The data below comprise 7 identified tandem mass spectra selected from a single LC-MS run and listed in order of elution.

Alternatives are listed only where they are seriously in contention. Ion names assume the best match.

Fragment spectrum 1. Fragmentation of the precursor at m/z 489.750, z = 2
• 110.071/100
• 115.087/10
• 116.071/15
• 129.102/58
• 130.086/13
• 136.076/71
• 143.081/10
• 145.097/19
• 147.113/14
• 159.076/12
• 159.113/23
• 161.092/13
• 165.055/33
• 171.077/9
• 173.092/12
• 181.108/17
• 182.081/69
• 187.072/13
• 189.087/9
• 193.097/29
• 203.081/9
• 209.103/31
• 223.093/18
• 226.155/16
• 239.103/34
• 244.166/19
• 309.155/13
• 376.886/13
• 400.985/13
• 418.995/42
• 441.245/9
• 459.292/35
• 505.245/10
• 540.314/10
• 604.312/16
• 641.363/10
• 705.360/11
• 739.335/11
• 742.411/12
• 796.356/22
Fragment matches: 147.113 [y_1 +K]; 244.166 [y_2 +P]; 505.245 [y_4 +M(ox)N]; 604.312 [y_5 +V]; 705.360 [y_6 +T]; 173.092 [b_2 +AT]; 129.102 [y_1-H2O]; 130.086 [y_1-NH3]; 226.155 [y_2-H2O]; 441.245 [y_4-CH4SO]; 540.314 [y_5-CH4SO]; 641.363 [y_6-CH4SO]; 742.411 [y_7-CH4SO]; 145.097 [a_2]
What it could be:
1. ATTTVM(ox)NPK (prob. 0.90)

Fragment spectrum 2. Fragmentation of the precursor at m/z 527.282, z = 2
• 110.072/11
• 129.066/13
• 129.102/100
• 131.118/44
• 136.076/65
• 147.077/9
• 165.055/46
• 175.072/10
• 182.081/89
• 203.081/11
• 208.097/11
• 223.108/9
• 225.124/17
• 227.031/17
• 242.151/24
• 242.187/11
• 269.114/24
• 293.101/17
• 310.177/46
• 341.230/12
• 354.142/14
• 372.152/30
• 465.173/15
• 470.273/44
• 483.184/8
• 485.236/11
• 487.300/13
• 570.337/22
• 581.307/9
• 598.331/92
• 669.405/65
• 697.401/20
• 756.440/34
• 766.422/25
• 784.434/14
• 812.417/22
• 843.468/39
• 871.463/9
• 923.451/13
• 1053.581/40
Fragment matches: 182.081 [y_1 +Y]; 310.177 [y_2 +K]; 812.417 [y_7]; 242.151 [b_2 +IQ]; 923.451 [y_8-NH3]; 225.124 [b_2-NH3]; 136.076 [immonium Y]
What it could be:
1. IQNSTSIKY (prob. 0.90)
Probably co-isolated: RLAEQVSSY, 2+, precursor 526.77. Ions: 269.114 [y_2]; 341.230 [b_3]; 470.273 [b_4]; 598.331 [b_5]; 697.401 [b_6]; 784.434 [b_7]; 871.463 [b_8]

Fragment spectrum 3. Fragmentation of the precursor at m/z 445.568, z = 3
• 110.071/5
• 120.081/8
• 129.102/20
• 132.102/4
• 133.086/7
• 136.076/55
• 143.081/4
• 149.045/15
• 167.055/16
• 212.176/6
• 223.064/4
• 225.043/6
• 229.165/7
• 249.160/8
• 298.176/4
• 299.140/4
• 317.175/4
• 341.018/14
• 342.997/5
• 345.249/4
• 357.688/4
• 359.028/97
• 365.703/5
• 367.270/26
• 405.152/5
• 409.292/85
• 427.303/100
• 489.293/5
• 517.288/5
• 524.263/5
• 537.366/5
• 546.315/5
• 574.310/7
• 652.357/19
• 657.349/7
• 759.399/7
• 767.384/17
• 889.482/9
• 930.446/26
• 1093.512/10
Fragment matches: 524.263 [y_3 +RWY]; 652.357 [y_4 +K]; 767.384 [y_5 +D]; 930.446 [y_6 +Y]; 1093.512 [y_7 +Y]; 136.076 [immonium Y]
What it could be:
1. KLYYDKRWY (prob. 0.99)

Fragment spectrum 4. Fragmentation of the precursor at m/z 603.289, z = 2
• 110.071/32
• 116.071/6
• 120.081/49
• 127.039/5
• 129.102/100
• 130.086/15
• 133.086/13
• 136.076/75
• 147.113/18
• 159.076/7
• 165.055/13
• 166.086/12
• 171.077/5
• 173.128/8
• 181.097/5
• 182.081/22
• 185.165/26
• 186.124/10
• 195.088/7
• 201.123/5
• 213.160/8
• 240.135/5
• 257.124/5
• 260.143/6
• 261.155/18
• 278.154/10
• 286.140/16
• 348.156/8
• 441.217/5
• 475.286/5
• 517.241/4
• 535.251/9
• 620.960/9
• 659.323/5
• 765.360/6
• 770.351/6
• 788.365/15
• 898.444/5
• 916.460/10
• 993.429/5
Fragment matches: 147.113 [y_1 +K]; 278.154 [y_2 +M]; 441.217 [y_3 +Y]; 659.323 [y_5 +FA]; 788.365 [y_6 +E]; 916.460 [y_7 +K]; 159.076 [b_2 +SA]; 765.360 [b_7]; 129.102 [y_1-H2O]; 130.086 [y_1-NH3]; 260.143 [y_2-H2O]; 770.351 [y_6-H2O]; 898.444 [y_7-H2O]; 348.156 [int(EFA)]; 120.081 [immonium F]; 136.076 [immonium Y]
What it could be:
1. SAMKEFAYMK (prob. 0.99)

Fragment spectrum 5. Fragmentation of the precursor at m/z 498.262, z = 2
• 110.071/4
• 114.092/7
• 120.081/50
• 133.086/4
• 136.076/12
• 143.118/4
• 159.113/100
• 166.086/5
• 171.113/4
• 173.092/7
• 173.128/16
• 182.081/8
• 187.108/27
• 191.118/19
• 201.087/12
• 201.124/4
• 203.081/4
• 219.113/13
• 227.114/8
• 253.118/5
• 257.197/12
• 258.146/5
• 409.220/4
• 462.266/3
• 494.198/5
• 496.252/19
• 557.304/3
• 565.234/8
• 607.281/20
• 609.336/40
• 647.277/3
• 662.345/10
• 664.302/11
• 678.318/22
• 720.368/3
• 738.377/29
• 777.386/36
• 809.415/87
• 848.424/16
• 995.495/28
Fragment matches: 166.086 [y_1 +F]; 253.118 [y_2 +S]; 409.220 [y_3 +R]; 496.252 [y_4 +S]; 609.336 [y_5 +I]; 738.377 [y_6 +E]; 809.415 [y_7 +A]; 187.108 [b_2 +SV]; 258.146 [b_3 +A]; 720.368 [y_6-H2O]; 159.113 [a_2]; 143.118 [int(VA-CO)]; 171.113 [int(VA)]; 173.092 [int(AE-CO)]; 173.128 [int(IS-CO)]; 201.087 [int(AE)]; 201.124 [int(IS)]; 120.081 [immonium F]
What it could be:
1. SVAEISRSF (prob. 0.99)

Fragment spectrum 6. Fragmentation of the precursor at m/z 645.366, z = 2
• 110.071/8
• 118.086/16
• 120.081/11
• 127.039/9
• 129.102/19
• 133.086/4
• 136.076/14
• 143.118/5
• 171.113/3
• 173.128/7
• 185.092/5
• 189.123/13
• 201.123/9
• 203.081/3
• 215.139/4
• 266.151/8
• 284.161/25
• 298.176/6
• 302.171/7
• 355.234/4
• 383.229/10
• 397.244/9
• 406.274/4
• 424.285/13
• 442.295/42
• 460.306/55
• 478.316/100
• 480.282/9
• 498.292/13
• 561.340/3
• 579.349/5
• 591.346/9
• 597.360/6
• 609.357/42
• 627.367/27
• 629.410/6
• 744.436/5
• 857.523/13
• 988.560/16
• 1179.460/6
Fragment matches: 629.410 [y_5]; 744.436 [y_6 +D]; 857.523 [y_7 +L]; 988.560 [y_8 +M]; 302.171 [b_3 +STI]; 129.102 [y_1-H2O]; 284.161 [b_3-H2O]
What it could be:
1. STIMLDNIVRK (prob. 0.90)

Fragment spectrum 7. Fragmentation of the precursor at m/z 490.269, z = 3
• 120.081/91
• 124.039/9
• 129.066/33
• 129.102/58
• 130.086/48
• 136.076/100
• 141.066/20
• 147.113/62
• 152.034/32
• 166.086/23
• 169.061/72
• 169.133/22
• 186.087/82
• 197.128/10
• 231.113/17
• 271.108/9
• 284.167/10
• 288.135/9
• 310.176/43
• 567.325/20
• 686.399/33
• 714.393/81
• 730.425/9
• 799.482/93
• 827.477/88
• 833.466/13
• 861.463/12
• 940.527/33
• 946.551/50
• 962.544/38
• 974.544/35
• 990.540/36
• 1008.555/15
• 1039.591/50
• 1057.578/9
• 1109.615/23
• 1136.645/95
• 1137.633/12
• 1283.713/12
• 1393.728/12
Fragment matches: 147.113 [y_1 +K]; 310.176 [y_2 +Y]; 940.527 [y_7]; 1039.591 [y_8 +V]; 1136.645 [y_9 +P]; 1283.713 [y_10 +F]; 186.087 [b_2 +GQ]; 129.102 [y_1-H2O]; 130.086 [y_1-NH3]; 169.061 [b_2-NH3]; 169.133 [int(PV-CO)]; 197.128 [int(PV)]; 567.325 [int(PVVRD)]; 714.393 [int(PVVRDF)]; 120.081 [immonium F]; 136.076 [immonium Y]
What it could be:
1. GQFPVVRDFLYK (prob. 0.99)

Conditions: Sampled organism(s): Homo sapiens. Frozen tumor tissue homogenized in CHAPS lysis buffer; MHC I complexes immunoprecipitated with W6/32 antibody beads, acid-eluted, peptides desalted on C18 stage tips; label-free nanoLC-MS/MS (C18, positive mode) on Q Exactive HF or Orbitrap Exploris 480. Recorded for this sample: material: lung tumor tissue; clinical group: non-small cell lung carcinoma; extract: MHC class I immunoprecipitation (W6/32), eluted peptides. Undigested sample; no protease applied.